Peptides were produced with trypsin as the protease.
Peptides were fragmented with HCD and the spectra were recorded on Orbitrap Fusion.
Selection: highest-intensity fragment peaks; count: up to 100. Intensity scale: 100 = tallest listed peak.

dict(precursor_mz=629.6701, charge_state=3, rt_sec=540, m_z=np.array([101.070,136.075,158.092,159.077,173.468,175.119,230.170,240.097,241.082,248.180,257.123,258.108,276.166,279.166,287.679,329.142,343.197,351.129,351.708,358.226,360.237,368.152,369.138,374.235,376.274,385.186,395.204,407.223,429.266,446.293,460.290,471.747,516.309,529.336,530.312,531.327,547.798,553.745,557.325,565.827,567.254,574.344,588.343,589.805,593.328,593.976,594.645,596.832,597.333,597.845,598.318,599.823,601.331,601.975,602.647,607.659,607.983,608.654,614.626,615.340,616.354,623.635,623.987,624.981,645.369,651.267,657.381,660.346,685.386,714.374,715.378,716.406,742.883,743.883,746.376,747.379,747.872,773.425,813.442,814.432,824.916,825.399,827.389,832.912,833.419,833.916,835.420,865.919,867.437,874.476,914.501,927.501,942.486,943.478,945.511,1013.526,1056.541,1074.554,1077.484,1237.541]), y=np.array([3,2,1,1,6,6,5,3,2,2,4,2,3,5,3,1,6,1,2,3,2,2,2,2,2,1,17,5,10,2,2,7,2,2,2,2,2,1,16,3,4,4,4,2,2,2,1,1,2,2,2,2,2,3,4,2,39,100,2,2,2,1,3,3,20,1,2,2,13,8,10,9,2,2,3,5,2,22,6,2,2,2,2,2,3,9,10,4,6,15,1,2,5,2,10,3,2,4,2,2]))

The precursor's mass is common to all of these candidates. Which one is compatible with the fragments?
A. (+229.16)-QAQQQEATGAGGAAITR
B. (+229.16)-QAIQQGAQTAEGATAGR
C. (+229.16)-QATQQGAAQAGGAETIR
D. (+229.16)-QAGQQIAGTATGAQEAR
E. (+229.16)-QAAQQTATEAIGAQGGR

(+229.16)-QAQQQEATGAGGAAITR, labeled A. Count of matched b and y ions: 18 for A, 4 for B, 5 for C, 3 for D and 3 for E.

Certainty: 0.99
Assigned peaks:
101.070,imm. Q
158.092,y1-NH3
175.119,y1
230.170,whole tag
257.123,internal-AGGA
276.166,y2
358.226,b1
385.186,internal-QQQ
429.266,b2
460.290,y4
529.336,a3
531.327,y5
557.325,b3
588.343,y6
623.987,precursor-NH3³⁺
645.369,y7
685.386,b4
716.406,y8
773.425,y9
813.442,b5
874.476,y10
927.501,y11-H2O
942.486,b6
945.511,y11
1013.526,b7
1056.541,y12-H2O
1074.554,y12